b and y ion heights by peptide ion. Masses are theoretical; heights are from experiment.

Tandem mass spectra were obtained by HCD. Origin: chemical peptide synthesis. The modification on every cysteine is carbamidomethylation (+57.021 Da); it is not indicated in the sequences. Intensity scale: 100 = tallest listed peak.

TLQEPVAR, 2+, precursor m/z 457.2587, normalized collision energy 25
picco 175.119: 7 [y(1)]
picco 215.139: 40 [b(2)]
picco 221.642: 13 [y(4)++]
picco 246.156: 5 [y(2)]
picco 343.198: 10 [b(3)]
picco 345.224: 2 [y(3)]
picco 350.193: 22 [y(6)++]
picco 406.735: 7 [y(7)++]
picco 442.277: 52 [y(4)]
picco 472.240: 7 [b(4)]
picco 571.320: 44 [y(5)]
picco 699.378: 100 [y(6)]

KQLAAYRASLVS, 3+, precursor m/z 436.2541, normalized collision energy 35
picco 106.050: 100 [y(1)]
picco 205.118: 7 [y(2)]
picco 257.161: 8 [b(2)]
picco 370.245: 9 [b(3)]
picco 416.245: 3 [b(7)++]
picco 433.740: 2 [y(8)++]
picco 441.282: 3 [b(4)]
picco 451.764: 3 [b(8)++]
picco 495.280: 45 [b(9)++]
picco 512.319: 3 [b(5)]
picco 551.822: 33 [b(10)++]
picco 601.356: 2 [b(11)++]
picco 831.484: 1 [b(7)]
picco 989.553: 6 [b(9)]
picco 1102.637: 6 [b(10)]

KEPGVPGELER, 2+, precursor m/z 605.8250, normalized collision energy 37
picco 175.119: 18 [y(1)]
picco 258.145: 12 [b(2)]
picco 350.685: 9 [y(6)++]
picco 355.198: 3 [b(3)]
picco 417.246: 5 [y(3)]
picco 477.256: 7 [y(9)++]
picco 511.287: 4 [b(5)]
picco 546.288: 2 [y(4)]
picco 603.310: 6 [y(5)]
picco 700.362: 100 [y(6)]
picco 799.431: 5 [y(7)]
picco 856.452: 13 [y(8)]
picco 953.505: 81 [y(9)]
picco 1082.548: 7 [y(10)]

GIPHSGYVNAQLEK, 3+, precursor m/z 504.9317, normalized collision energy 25
picco 147.113: 18 [y(1)]
picco 171.113: 24 [b(2)]
picco 268.166: 4 [b(3)]
picco 276.155: 4 [y(2)]
picco 351.693: 9 [y(6)++]
picco 389.239: 8 [y(3)]
picco 401.227: 5 [y(7)++]
picco 405.224: 4 [b(4)]
picco 406.208: 6 [b(8)++]
picco 482.759: 4 [y(8)++]
picco 517.298: 13 [y(4)]
picco 549.278: 8 [b(6)]
picco 588.335: 23 [y(5)]
picco 623.315: 12 [y(11)++]
picco 671.841: 100 [y(12)++]
picco 702.378: 42 [y(6)]
picco 712.341: 33 [b(7)]
picco 801.446: 9 [y(7)]
picco 811.410: 9 [b(8)]
picco 1108.563: 7 [y(10)]

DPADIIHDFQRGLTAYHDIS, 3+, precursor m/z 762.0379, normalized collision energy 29
picco 106.050: 11 [y(1)]
picco 110.071: 55 [Imm-H]
picco 213.087: 44 [b(2)]
picco 219.134: 21 [y(2)]
picco 284.124: 50 [b(3)]
picco 399.151: 100 [b(4)]
picco 471.220: 30 [y(4)]
picco 512.235: 49 [b(5)]
picco 625.319: 31 [b(6)]
picco 634.283: 15 [y(5)]
picco 683.331: 31 [b(12)++]
picco 704.354: 23 [y(12)++]
picco 739.873: 13 [b(13)++]
picco 825.915: 22 [b(15)++]
picco 830.397: 80 [y(14)++]
picco 886.939: 53 [y(15)++]
picco 907.447: 61 [b(16)++]
picco 943.481: 27 [y(16)++]
picco 975.977: 14 [b(17)++]
picco 976.473: 23 [y(9)]
picco 1000.995: 47 [y(17)++]
picco 1033.490: 17 [b(18)++]
picco 1036.513: 31 [y(18)++]